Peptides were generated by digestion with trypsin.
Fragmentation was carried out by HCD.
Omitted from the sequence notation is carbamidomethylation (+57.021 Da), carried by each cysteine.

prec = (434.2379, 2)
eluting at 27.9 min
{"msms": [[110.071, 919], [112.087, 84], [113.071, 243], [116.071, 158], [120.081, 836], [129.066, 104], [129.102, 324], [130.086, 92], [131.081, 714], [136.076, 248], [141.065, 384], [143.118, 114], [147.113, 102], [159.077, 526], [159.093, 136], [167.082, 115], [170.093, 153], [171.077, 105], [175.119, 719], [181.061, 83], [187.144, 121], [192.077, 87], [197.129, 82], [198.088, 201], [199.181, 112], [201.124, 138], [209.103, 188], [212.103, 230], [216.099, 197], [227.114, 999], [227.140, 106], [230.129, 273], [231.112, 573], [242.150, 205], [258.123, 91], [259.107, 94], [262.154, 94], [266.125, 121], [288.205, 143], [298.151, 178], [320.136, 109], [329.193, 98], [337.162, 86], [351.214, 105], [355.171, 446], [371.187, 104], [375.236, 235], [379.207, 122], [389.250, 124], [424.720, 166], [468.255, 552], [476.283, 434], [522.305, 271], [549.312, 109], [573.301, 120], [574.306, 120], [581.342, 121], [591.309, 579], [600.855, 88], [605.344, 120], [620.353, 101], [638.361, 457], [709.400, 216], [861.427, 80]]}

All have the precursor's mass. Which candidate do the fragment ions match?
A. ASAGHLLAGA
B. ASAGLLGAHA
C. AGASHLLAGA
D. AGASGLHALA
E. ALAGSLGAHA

Selected: B, ASAGLLGAHA.

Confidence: near certain
Fragment assignments: 227.114 [y2], 298.151 [y3], 355.171 [y4], 468.255 [y5], 581.342 [y6], 638.361 [y7], 709.400 [y8], 159.077 [b2], 209.103 [y2-H2O], 337.162 [y4-H2O], 141.065 [b2-H2O], 212.103 [b3-H2O], 131.081 [a2], 198.088 [internal SAG-H2O], 216.099 [internal SAG], 242.150 [internal AGL], 266.125 [internal GAH], 379.207 [internal LGAH], 110.071 [imm(H)]